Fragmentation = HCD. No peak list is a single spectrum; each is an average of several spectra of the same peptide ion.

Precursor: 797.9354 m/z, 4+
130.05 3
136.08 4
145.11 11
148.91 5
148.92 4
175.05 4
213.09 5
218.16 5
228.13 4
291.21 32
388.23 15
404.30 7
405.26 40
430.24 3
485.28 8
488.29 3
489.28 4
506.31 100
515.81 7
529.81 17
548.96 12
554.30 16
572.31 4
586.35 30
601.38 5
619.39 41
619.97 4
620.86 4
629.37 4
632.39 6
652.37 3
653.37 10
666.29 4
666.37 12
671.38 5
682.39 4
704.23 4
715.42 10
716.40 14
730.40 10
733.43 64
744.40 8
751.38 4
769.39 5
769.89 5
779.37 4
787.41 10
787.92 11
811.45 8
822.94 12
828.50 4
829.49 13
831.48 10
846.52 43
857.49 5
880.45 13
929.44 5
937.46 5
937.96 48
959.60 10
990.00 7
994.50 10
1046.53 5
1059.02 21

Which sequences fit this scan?
[iTRAQ4plex]-TPTK[iTRAQ4plex]DNLLC[Carbamidomethyl]QNADDLELIINLTNK[iTRAQ4plex] (very strong, 99%)

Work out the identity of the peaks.
cleaved tag 145.11
a1 218.16
internal NL 228.13
y1 291.21
y2-NH3 388.23
y2 405.26
y3-H2O 488.29
y3-NH3 489.28
y3 506.31
b7 2+ 529.81
b8 2+ 586.35
y4-H2O 601.38
y4 619.39
b9 2+ 666.37
y11 2+ 715.42
y5-NH3 716.40
b10 2+ 730.40
y5 733.43
b11 2+ 787.41
b11 2+ isotope 787.92
b12 2+ 822.94
y6-H2O 828.50
y6-NH3 829.49
b5 831.48
y6 846.52
b13 2+ 880.45
b14-NH3 2+ 929.44
b14 2+ 937.96
y7 959.60
b15 2+ 994.50
b16 2+ 1059.02

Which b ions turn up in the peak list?
b5, b7, b8, b9, b10, b11, b12, b13, b14, b15 and b16.